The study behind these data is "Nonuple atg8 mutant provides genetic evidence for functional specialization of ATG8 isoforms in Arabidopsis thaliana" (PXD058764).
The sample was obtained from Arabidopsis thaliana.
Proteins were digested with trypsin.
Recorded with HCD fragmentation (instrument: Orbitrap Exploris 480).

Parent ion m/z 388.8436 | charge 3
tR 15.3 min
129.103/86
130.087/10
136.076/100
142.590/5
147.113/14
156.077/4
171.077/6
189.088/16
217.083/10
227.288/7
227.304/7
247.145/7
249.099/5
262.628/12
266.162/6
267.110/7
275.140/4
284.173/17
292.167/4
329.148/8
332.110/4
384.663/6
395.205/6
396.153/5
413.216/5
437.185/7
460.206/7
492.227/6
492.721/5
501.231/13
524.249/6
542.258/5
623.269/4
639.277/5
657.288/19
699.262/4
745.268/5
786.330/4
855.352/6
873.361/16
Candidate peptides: {"YKSEDEEHK": "99%"}
PTMs: none
Elemental formula: C49H73N13O20
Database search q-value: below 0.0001
Observed mass: 1163.509 Da
Interpreted peaks:
y1-H2O: 129.103
y1-NH3: 130.087
immonium Y: 136.076
y2++: 142.590
y1: 147.113
internal-SE-CO: 189.088
internal-SE: 217.083
internal-EH-H2O: 249.099
y4-H2O++: 262.628
y2-H2O: 266.162
internal-EH: 267.110
b2-NH3: 275.140
y2: 284.173
b2: 292.167
y5++: 329.148
internal-SED: 332.110
y6-H2O++: 384.663
y3-H2O: 395.205
internal-EEH: 396.153
y3: 413.216
y7++: 437.185
internal-KSED: 460.206
y8-H2O++: 492.227
y8-NH3++: 492.721
y8++: 501.231
y4-H2O: 524.249
y4: 542.258
b5: 623.269
y5-H2O: 639.277
y5: 657.288
y6: 786.330
y7-H2O: 855.352
y7: 873.361